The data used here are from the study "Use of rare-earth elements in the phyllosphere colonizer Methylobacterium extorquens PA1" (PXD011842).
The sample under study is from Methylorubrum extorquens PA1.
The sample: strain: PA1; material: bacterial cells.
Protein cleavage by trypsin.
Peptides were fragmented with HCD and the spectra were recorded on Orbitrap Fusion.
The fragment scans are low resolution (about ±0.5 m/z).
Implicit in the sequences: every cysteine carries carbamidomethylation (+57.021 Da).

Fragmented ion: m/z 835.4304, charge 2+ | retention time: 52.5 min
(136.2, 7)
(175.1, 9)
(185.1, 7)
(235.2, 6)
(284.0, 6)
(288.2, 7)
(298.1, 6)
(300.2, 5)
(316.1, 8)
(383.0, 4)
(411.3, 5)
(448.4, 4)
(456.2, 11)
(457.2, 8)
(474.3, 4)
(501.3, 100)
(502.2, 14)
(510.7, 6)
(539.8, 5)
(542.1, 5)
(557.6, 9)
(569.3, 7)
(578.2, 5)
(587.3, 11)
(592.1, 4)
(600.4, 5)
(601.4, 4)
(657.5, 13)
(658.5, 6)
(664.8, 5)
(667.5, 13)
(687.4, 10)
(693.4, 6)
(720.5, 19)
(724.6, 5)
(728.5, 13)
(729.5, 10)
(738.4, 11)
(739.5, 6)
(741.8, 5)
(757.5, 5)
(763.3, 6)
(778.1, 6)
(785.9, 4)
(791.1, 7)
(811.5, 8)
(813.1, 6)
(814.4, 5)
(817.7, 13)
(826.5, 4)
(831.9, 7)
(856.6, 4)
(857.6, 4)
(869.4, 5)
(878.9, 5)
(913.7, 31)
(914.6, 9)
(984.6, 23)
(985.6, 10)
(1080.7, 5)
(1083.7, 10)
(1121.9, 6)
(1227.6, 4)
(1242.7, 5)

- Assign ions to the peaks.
  175.1 = y_1, 501.3 = y_4, 600.4 = y_5, 657.5 = y_6, 728.5 = y_7, 856.6 = y_8, 913.7 = y_9, 984.6 = y_10, 1083.7 = y_11, 316.1 = b_3, 587.3 = b_6, 757.5 = b_8, 814.4 = b_9, 298.1 = b_3-H2O, 411.3 = b_4-H2O, 569.3 = b_6-H2O, 288.2 = a_3, 826.5 = precursor-H2O++, 502.2 = y_4 isotope, 658.5 = y_6 isotope, 914.6 = y_9 isotope, 985.6 = y_10 isotope

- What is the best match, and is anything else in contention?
  EADLSAVAGQAGVPQTR
Match confidence: 99%
Other contenders: none found

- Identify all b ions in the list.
  b3, b6, b8 and b9.

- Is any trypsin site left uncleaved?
  None present.

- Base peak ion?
  m/z 501.3: y_4, the last 4 residues (PQTR), charge 1+.

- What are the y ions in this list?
  y1, y4, y5, y6, y7, y8, y9, y10 and y11.